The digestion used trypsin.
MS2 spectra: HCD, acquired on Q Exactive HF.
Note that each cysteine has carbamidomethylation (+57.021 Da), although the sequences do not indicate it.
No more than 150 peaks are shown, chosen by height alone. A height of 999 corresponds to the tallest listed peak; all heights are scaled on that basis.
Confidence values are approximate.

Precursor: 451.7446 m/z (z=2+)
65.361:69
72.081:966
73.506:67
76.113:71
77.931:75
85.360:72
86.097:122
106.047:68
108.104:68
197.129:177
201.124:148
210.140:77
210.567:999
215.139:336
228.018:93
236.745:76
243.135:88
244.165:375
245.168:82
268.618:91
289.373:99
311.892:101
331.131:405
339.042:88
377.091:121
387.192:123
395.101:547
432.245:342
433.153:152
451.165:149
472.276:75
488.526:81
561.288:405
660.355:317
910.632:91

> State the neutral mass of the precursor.
The m/z less the proton mass (1.00728), all multiplied by 2, is 901.475 Da.

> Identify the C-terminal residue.
Lysine, K.

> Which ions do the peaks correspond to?
72.081 immonium V, 86.097 immonium L/I, 215.139 a2, 243.135 b2, 244.165 y2, 245.168 y2 isotope, 432.245 y4, 561.288 y5, 660.355 y6

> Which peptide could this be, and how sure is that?
1) ELVESTPK, 98%